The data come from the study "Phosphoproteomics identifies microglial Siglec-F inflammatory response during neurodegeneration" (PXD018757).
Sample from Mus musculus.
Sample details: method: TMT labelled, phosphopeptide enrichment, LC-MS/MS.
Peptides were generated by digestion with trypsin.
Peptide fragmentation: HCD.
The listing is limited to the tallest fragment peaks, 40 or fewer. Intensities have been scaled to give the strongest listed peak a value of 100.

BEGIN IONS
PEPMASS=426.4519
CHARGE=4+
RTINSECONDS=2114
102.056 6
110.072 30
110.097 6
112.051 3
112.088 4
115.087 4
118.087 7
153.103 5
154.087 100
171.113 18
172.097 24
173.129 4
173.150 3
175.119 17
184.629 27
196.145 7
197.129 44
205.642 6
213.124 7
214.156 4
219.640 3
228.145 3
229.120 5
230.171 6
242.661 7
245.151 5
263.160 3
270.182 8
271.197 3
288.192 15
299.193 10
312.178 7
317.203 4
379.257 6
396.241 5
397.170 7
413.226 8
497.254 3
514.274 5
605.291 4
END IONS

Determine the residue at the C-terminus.
Residue: arginine (R).

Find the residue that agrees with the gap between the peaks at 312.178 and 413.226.
The residue mass of threonine (T) is 101.048, which matches the gap of 101.048.

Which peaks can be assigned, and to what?
175.119  y1 +R
312.178  y2 +H
413.226  y3 +T
514.274  y4 +T
172.097  y4(3+)
497.254  y8(2+)
605.291  y10(2+) +SE
397.170  b1 +(+229.16)-S(+79.97)
396.241  b2-H3PO4
102.056  Imm-E
110.072  Imm-H
112.088  Imm-R-NH3
230.171  cleaved tag

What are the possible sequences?
(+229.16)-S(+79.97)PSEGREHTTHR (prob. 98%)